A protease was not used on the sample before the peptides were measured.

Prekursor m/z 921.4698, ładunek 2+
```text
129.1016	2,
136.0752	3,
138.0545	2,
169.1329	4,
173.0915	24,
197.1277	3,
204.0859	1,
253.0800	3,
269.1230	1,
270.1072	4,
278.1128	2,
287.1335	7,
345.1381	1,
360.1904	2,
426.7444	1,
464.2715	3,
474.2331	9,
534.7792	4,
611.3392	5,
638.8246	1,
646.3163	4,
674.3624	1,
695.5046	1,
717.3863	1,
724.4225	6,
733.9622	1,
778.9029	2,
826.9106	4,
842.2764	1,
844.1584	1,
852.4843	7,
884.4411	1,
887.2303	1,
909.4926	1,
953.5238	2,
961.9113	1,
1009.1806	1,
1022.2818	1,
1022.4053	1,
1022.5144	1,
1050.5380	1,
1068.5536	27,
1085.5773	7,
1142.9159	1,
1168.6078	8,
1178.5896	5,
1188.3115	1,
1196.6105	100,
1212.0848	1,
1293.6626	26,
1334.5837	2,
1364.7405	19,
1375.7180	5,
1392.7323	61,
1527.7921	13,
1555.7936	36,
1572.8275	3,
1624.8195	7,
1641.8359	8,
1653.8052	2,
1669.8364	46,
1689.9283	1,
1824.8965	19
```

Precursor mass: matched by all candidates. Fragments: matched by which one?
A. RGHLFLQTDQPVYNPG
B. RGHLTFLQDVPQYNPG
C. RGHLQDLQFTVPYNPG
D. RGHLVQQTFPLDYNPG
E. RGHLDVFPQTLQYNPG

Candidate A. The number of matched b and y ions is 15 for A, 9 for B, 9 for C, 6 for D and 7 for E.

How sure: confident, 99%
Explained peaks: 136.08 is imm Y, 169.13 is int PV-CO, 173.09 is y2, 197.13 is int PV, 269.12 is y3-H2O, 270.11 is y3-NH3, 278.11 is int YN, 287.13 is y3, 345.14 is int QTD, 360.19 is int PVY, 464.27 is b4, 474.23 is int PVYN, 534.78 is b9++, 611.34 is b5, 638.82 is b11-NH3++, 646.32 is y6, 724.42 is b6, 826.91 is b14-NH3++, 852.48 is b7, 953.52 is b8, 1050.54 is b9-H2O, 1068.55 is b9, 1196.61 is b10, 1293.66 is b11, 1364.74 is a12, 1392.73 is b12, 1527.79 is a13, 1555.79 is b13, 1641.84 is a14, 1669.84 is b14